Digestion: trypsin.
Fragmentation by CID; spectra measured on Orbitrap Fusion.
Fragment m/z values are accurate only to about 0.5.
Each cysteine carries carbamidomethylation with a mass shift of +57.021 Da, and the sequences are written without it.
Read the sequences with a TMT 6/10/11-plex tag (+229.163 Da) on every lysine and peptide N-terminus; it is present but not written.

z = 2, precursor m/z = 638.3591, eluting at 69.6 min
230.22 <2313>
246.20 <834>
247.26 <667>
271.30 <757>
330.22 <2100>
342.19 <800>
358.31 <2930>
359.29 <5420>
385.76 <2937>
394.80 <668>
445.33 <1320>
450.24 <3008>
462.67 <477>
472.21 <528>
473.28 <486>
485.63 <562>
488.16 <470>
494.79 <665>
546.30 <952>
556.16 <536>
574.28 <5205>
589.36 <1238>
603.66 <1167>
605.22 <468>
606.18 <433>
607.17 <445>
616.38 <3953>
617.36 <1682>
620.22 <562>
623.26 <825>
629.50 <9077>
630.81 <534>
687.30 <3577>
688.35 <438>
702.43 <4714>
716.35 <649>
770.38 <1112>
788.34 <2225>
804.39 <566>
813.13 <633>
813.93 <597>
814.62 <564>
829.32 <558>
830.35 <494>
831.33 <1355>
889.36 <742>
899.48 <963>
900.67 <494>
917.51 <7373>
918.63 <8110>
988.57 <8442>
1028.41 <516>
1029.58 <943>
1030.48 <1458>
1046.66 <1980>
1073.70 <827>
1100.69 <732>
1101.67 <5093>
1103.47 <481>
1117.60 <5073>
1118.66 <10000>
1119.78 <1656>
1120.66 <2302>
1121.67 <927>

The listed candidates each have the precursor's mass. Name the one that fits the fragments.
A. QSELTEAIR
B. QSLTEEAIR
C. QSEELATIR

QSELTEAIR (A). The b and y ion matches total 14 for A, 11 for B and 9 for C.

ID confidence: near certain, 99%
Fragment annotation: 271.30 = y2-NH3+, 330.22 = a1+, 342.19 = y3-NH3+, 358.31 = b1+, 359.29 = y3+, 445.33 = b2+, 546.30 = a3+, 574.28 = b3+, 589.36 = y5+, 629.50 = precursor-H2O++, 687.30 = b4+, 688.35 = b4+ 13C, 702.43 = y6+, 770.38 = b5-H2O+, 788.34 = b5+, 899.48 = b6-H2O+, 900.67 = b6-H2O+ 13C, 917.51 = b6+, 918.63 = y8+, 988.57 = b7+, 1101.67 = b8+